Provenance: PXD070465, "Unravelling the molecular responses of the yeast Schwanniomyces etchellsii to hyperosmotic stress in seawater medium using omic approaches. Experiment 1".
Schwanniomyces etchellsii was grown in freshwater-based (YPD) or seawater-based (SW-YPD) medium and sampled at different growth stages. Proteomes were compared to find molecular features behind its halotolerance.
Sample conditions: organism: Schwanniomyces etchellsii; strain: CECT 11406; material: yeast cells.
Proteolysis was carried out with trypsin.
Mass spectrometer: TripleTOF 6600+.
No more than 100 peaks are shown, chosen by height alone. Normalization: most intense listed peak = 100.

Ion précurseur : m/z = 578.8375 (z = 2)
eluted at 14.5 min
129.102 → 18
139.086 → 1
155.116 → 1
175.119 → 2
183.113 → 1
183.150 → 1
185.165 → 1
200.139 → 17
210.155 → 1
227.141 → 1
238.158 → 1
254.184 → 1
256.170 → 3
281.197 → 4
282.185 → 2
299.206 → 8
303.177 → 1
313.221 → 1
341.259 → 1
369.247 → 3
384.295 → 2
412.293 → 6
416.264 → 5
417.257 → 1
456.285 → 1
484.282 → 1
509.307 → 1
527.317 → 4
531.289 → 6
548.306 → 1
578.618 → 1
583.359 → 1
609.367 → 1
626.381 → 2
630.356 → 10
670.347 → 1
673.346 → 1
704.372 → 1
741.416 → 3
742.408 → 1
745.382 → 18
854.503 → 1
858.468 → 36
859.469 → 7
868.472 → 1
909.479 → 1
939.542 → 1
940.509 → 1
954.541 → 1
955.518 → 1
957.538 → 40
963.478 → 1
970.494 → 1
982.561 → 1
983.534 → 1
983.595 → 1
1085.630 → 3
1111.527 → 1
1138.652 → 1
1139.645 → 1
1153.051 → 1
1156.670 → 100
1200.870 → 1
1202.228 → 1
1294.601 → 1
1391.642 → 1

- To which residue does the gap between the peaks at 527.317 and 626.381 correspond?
  A gap of 99.064 fits valine (V), residue mass 99.068.

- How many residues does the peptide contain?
  Its length is 10 residues.

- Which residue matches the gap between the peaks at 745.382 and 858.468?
  The gap amounts to 113.086; the matching residue is leucine or isoleucine (L/I) at residue mass 113.084.

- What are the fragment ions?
  - y1+, 175.119
- y2+, 303.177
- y3+, 416.264
- y4+, 531.289
- y5+, 630.356
- y6+, 745.382
- y7+, 858.468
- y8+, 957.538
- y9+, 1085.630
- b2+, 200.139
- b3+, 299.206
- b4+, 412.293
- b5+, 527.317
- b6+, 626.381
- b7+, 741.416
- b8+, 854.503
- b9+, 982.561
- y8-NH3+, 940.509
- b2-NH3+, 183.113
- b3-H2O+, 281.197
- b3-NH3+, 282.185
- b5-H2O+, 509.307
- b6-NH3+, 609.367
- a4+, 384.295
- parent+, 1156.670
- int(KVLD), 456.285
- y7+ isotope, 859.469

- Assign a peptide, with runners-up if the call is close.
  AKVLDVDLQR - 0.99